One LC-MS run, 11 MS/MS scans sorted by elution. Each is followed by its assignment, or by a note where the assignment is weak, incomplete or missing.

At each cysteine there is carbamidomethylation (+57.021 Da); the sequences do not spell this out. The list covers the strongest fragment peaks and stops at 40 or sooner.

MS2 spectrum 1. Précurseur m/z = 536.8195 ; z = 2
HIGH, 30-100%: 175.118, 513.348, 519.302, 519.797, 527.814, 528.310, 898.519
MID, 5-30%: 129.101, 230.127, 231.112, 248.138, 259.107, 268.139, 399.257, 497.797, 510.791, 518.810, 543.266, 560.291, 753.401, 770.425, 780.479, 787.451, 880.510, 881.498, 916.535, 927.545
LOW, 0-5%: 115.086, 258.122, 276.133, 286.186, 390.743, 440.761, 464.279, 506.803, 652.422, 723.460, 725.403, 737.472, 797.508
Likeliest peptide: QFGARPLKR
Confidence: near certain, 98%
Lower-ranked matches: nothing close
Elemental formula: C48H81N17O11
Calculated monoisotopic mass: 1071.6301 Da
Precursor mass error: -5.3 ppm
Explained intensity: 73%
Ions assigned: y1 = 175.118, a2 = 248.138, b2-H2O = 258.122, b2-NH3 = 259.107, b2 = 276.133, y2-NH3 = 286.186, y7-NH3²⁺ = 390.743, y7²⁺ = 399.257, b8-H2O²⁺ = 440.761, y8-NH3²⁺ = 464.279, y4 = 513.348, p-H2O²⁺ = 527.814, p-NH3²⁺ = 528.310, b5-NH3 = 543.266, b5 = 560.291, y5-NH3 = 652.422, y6-NH3 = 723.460, b7-NH3 = 753.401, b7 = 770.425, y7-NH3 = 780.479, y7 = 797.508, b8-H2O = 880.510, b8-NH3 = 881.498, b8 = 898.519, y8-NH3 = 927.545

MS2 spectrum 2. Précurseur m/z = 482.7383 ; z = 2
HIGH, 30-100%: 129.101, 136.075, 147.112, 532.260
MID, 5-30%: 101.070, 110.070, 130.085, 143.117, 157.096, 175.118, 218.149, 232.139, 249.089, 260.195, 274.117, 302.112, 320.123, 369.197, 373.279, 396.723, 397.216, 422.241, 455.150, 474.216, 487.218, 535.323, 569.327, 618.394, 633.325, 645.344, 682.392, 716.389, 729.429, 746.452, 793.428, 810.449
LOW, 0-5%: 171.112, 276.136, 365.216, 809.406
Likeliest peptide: M(ox)TNNDILK
Confidence: near certain, 99%
Lower-ranked matches: nothing close
Elemental formula: C39H69N11O15S
Calculated monoisotopic mass: 963.4695 Da
Precursor mass error: -7.8 ppm
Explained intensity: 34%
Ions assigned: y1-H2O = 129.101, y1-NH3 = 130.085, y1 = 147.112, b2 = 249.089, y2 = 260.195, y3 = 373.279, y6 = 716.389

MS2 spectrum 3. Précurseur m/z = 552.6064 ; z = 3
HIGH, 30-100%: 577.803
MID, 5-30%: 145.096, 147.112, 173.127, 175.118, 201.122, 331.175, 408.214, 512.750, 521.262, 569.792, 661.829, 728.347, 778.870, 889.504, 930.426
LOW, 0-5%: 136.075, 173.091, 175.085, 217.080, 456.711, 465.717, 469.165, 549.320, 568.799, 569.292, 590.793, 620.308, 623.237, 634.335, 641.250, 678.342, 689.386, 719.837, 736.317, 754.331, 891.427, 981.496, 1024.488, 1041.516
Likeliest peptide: ISDDIIGTEYAAM(ox)LK
Confidence: toss-up, 40%
Lower-ranked matches: none of these - toss-up, 60%
Ions assigned: imm. Y = 136.075, y1 = 147.112, a2 = 173.127, b2 = 201.122, y12-H2O²⁺ = 661.829, y13-NH3²⁺ = 719.837, y13²⁺ = 728.347

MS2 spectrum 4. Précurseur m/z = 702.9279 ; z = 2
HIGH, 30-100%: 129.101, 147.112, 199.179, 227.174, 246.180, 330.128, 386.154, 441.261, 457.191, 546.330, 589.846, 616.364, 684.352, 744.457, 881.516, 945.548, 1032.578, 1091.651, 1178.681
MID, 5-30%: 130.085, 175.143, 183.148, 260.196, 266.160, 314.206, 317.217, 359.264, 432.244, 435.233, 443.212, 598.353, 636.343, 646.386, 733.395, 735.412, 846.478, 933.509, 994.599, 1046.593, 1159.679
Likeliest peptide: ILSPLHKQELVK
Confidence: near certain, 99%
Lower-ranked matches: nothing close
Elemental formula: C65H113N17O17
Calculated monoisotopic mass: 1403.8500 Da
Precursor mass error: -6.3 ppm
Explained intensity: 66%
Ions assigned: y1-H2O = 129.101, y1-NH3 = 130.085, y1 = 147.112, a2 = 199.179, b2 = 227.174, y2 = 246.180, int HK = 266.160, b3 = 314.206, y3 = 359.264, int SPLH = 435.233, y7²⁺ = 441.261, y9²⁺ = 546.330, y10²⁺ = 589.846, y5-H2O = 598.353, y5 = 616.364, y11²⁺ = 646.386, int PLHKQE = 733.395, y6 = 744.457, y7 = 881.516, y8 = 994.599, b9 = 1046.593, y9 = 1091.651, b10 = 1159.679, y10 = 1178.681

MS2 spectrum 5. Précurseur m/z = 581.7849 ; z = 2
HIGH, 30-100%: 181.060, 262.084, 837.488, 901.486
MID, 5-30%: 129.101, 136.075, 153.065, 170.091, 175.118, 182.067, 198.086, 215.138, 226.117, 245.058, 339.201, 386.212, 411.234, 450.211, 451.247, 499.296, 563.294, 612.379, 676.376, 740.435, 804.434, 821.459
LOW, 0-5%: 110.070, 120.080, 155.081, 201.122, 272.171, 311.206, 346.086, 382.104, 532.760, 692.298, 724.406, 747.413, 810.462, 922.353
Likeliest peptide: NM(ox)PGALIAM(ox)GR
Confidence: near certain, 99%
Lower-ranked matches: nothing close
Elemental formula: C47H83N15O15S2
Calculated monoisotopic mass: 1161.5634 Da
Precursor mass error: -7.0 ppm
Explained intensity: 67%
Ions assigned: y1 = 175.118, b2-CH4SO = 198.086, int PGA = 226.117, b2-NH3 = 245.058, b2 = 262.084, int PGAL = 339.201, y4-CH4SO = 386.212, y4 = 450.211, y9²⁺ = 451.247, y5-CH4SO = 499.296, y5 = 563.294, y6-CH4SO = 612.379, y6 = 676.376, y8-CH4SO = 740.435, y7 = 747.413, y8 = 804.434, y9-CH4SO = 837.488, y9 = 901.486

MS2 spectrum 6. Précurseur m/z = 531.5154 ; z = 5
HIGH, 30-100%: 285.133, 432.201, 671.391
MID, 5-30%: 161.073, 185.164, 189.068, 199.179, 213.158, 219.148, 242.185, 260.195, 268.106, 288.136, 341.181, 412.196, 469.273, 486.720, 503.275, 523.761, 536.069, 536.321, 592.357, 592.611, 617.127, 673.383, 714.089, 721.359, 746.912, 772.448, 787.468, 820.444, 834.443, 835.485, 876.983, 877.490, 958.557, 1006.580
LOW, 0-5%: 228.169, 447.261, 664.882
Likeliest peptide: GMVIIKPGSVKPHAKFKAEVYILK
Confidence: very likely, 90%
Lower-ranked matches: nothing close
Elemental formula: C126H209N31O29S
Calculated monoisotopic mass: 2652.5553 Da
Precursor mass error: -5.5 ppm
Explained intensity: 31%
Ions assigned: a2 = 161.073, b2 = 189.068, y2-H2O = 242.185, y2 = 260.195, b3 = 288.136, int PGSV = 341.181, int PGSVK = 469.273, y18³⁺ = 671.391, y19³⁺ = 714.089, b15²⁺ = 772.448, y7 = 835.485, y18²⁺ = 1006.580

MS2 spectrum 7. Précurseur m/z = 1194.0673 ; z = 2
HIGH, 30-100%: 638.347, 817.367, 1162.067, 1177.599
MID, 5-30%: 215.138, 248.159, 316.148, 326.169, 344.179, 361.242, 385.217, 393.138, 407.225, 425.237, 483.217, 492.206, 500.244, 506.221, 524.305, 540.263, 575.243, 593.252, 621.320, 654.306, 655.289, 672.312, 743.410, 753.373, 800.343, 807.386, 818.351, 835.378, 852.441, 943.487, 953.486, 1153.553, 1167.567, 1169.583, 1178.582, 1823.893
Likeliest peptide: RIDDVMVGNAM(ox)PEAEQGLNVGR
Confidence: toss-up, 45%
Lower-ranked matches: RIDDVM(ox)VGNAMPEAEQGLNVGR - long shot, 15%; none of these - toss-up, 40%
Ions assigned (top candidate): b3 = 385.217, b4-NH3 = 483.217, b4 = 500.244, y7 = 743.410, y9 = 943.487, p-CH4SO²⁺ = 1162.067, y11 = 1169.583, y18-CH4SO = 1823.893

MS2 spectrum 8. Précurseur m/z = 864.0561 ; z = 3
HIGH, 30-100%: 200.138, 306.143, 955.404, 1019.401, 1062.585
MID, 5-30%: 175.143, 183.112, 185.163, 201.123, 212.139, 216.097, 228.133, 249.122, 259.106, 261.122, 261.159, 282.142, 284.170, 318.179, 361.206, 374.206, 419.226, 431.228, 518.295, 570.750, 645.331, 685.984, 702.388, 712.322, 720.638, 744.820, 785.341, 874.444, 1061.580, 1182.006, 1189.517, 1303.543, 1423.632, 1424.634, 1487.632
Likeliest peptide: NITGFIVENDPSNGISM(ox)NEEEHK
Confidence: very likely, 90%
Lower-ranked matches: nothing close
Elemental formula: C108H168N30O42S
Calculated monoisotopic mass: 2589.1653 Da
Precursor mass error: -7.3 ppm
Explained intensity: 56%
Ions assigned: a2 = 200.138, b2 = 228.133, y2 = 284.170, int TGF = 306.143, int GFI = 318.179, int ITGF = 419.226, y6 = 785.341, y8-CH4SO = 955.404, y8 = 1019.401, y21²⁺ = 1182.006, y10 = 1189.517, y11 = 1303.543, y13-CH4SO = 1423.632, y13-CH4SO M+1 = 1424.634, y13 = 1487.632

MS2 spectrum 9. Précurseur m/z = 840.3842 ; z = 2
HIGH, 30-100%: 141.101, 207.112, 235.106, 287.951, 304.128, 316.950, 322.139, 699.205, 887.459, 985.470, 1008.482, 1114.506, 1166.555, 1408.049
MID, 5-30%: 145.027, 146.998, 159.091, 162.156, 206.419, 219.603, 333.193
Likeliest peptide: AYSMIEALDDTHWK
Confidence: very likely, 90%
Lower-ranked matches: nothing close
Elemental formula: C75H110N18O24S
Calculated monoisotopic mass: 1678.7661 Da
Precursor mass error: -7.3 ppm
Explained intensity: 52%
Ions assigned: imm. W = 159.091, a2 = 207.112, b2 = 235.106, b3-H2O = 304.128, b3 = 322.139, y2 = 333.193, y8 = 985.470, y9 = 1114.506

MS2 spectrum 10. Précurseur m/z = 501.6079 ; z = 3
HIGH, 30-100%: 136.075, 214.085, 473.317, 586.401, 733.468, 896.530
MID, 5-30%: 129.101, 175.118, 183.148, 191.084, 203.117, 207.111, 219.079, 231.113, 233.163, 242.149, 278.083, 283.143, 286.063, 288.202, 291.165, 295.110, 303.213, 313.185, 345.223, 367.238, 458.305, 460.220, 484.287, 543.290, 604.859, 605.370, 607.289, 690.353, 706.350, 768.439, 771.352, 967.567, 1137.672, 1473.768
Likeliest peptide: FM(ox)AGLAYFLGLRK
Confidence: near certain, 99%
Lower-ranked matches: nothing close
Elemental formula: C72H111N17O16S
Calculated monoisotopic mass: 1501.8115 Da
Precursor mass error: -6.4 ppm
Explained intensity: 67%
Ions assigned: y1-H2O = 129.101, imm. Y = 136.075, int M(ox)A-CO = 191.084, int M(ox)A = 219.079, b2-CH4SO = 231.113, int AGL = 242.149, b2 = 295.110, y2 = 303.213, int AGLA = 313.185, y6²⁺ = 367.238, y4 = 473.317, y8²⁺ = 484.287, b6-CH4SO = 543.290, y5 = 586.401, y11²⁺ = 604.859, b6 = 607.289, b7-CH4SO = 706.350, y6 = 733.468, y7 = 896.530, y8 = 967.567, y10 = 1137.672

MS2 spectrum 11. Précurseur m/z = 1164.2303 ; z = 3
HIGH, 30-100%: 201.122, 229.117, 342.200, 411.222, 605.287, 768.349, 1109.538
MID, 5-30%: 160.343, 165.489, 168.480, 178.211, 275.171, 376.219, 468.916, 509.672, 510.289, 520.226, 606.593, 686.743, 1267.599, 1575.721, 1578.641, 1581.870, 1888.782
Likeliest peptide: DLLSVLTAASHKLDHSEGSFDSADLIYGGDTQK
Confidence: very likely, 90%
Lower-ranked matches: nothing close
Elemental formula: C151H236N40O55
Calculated monoisotopic mass: 3489.6900 Da
Precursor mass error: -6.0 ppm
Explained intensity: 74%
Ions assigned: a2 = 201.122, b2 = 229.117, y2 = 275.171, b3 = 342.200, y3 = 376.219, b4-H2O = 411.222, b5-H2O = 510.289, y6 = 605.287, y7 = 768.349, y10 = 1109.538, y12 = 1267.599

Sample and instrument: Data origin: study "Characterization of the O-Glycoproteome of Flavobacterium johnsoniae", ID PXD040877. The sample was obtained from Flavobacterium johnsoniae UW101. Recorded for this sample: strain: UW101; material: soluble fraction; extract: SDS-PAGE gel bands, trypsin digest. The enzyme used for digestion was trypsin. MS used: Orbitrap Fusion Lumos.